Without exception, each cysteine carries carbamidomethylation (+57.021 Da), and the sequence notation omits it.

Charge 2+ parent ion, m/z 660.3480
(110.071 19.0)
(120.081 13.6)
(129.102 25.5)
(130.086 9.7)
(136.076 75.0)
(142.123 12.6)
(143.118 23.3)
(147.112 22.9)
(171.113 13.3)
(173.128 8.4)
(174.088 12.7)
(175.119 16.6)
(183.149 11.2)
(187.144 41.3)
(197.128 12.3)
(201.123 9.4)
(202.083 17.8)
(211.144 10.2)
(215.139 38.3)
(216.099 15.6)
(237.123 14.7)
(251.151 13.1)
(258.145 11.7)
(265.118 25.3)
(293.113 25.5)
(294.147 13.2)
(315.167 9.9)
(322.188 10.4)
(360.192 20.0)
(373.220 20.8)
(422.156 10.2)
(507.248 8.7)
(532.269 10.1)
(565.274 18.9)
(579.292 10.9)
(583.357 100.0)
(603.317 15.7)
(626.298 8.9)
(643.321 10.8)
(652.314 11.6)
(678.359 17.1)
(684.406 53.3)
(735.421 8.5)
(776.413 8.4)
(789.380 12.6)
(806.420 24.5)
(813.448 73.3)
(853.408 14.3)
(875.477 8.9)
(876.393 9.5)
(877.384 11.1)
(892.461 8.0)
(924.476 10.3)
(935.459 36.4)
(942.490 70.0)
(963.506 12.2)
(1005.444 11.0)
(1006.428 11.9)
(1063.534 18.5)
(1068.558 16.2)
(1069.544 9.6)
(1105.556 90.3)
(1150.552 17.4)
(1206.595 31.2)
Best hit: ITYEETPLPTR (0.99)
Molecular formula: C59H94N14O20
Precursor mass error: +3.5 ppm
Share of listed intensity explained: 56%
Cleavages seen: 8 of 10
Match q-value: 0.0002
Precursor neutral mass: 1318.681 Da
Identified fragments: 583.357: y(5), 1105.556: y(9), 136.076: Imm-Y, 813.448: y(7), 942.490: y(8), 684.406: y(6), 187.144: a(2), 215.139: b(2), 1206.595: y(10), 293.113: int(YE), 265.118: int(TY), 373.220: y(3), 360.192: b(3)-H2O, 175.119: y(1), 237.123: int(TY-CO), 197.128: b(2)-H2O, 183.149: int(PL-CO), 924.476: y(8)-H2O, 422.156: int(YEE), 211.144: int(PL), 507.248: b(4)
Apparently also in the isolation window: GLSQEQLNEFR, 2+, precursor 660.84. Ions: 171.113: b(2), 258.145: b(3), 322.188: y(2), 565.274: y(4), 678.359: y(5), 806.420: y(6), 935.459: y(7), 1150.552: y(9)

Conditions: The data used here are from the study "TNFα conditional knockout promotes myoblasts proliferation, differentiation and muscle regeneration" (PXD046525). This one is from Mus musculus. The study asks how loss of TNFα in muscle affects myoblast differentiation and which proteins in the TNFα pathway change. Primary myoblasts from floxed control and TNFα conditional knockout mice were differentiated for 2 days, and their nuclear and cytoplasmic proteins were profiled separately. Nuclear/cytoplasmic protein kit extraction, sonication, acetone precipitation, trypsin digestion, DTT/IAA; nanoLC (EASY-nLC 1200, 25 cm C18, 90 min gradient) on Orbitrap Exploris 480 with FAIMS (-45/-65 V), DDA top-25 HCD. Sample details: material: primary myoblasts; genotype: floxed control (Tnf flox); time: 2 days differentiation; extract: cytoplasmic protein fraction. The peptides come from proteins digested with trypsin. These are HCD spectra acquired on Orbitrap Exploris 480.